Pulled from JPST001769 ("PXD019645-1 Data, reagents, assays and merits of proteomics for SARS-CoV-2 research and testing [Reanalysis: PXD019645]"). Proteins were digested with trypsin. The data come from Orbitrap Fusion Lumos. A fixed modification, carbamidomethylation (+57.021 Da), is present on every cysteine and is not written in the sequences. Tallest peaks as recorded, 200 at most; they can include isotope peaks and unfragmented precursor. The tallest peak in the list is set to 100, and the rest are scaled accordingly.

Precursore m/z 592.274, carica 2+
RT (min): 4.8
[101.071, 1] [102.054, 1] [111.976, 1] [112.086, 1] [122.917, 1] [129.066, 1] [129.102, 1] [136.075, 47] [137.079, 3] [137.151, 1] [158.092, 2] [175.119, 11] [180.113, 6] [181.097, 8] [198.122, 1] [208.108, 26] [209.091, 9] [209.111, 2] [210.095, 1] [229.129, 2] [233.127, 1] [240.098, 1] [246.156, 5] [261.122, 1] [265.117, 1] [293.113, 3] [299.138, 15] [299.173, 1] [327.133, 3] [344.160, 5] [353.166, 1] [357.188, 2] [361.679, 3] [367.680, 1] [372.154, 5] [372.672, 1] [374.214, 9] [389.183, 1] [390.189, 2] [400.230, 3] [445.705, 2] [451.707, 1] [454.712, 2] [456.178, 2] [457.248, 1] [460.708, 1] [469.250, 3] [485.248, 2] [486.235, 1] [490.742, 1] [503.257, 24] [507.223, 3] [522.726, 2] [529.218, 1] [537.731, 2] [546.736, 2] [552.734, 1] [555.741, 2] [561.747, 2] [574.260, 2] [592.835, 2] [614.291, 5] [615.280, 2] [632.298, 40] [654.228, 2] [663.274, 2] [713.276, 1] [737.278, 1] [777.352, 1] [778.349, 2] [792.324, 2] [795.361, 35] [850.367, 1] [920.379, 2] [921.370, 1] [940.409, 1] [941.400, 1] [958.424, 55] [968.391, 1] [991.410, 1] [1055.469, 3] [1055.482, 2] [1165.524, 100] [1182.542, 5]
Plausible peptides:
- QPYYEEQAR 99%
Matched intensity: 64%; Bond coverage: 8 of 8; Residues the ladder does not order: none
Peak identities: a1+ 101.071; imm. E 102.054; imm. R-NH3 112.086; imm. Y 136.075; imm. Y isotope 137.079; y1-NH3+ 158.092; y1+ 175.119; a2+ 198.122; b2-H2O+ 208.108; b2-NH3+ 209.091; b2-H2O+ isotope 209.111; b2-NH3+ isotope 210.095; y2-NH3+ 229.129; int. PY-CO 233.127; y2+ 246.156; int. PY 261.122; int. YE-CO 265.117; int. YE 293.113; int. YY-CO 299.138; int. YY 327.133; y3-NH3+ 357.188; b3-NH3+ 372.154; y3+ 374.214; b3+ 389.183; int. YYE 456.178; y4-H2O+ 485.248; y4-NH3+ 486.235; y4+ 503.257; y5-H2O+ 614.291; y5+ 632.298; b5-H2O+ 663.274; y6-H2O+ 777.352; b6-H2O+ 792.324; y6+ 795.361; b7-H2O+ 920.379; y7-H2O+ 940.409; y7-NH3+ 941.400; y7+ 958.424; b8-H2O+ 991.410; y8+ 1055.482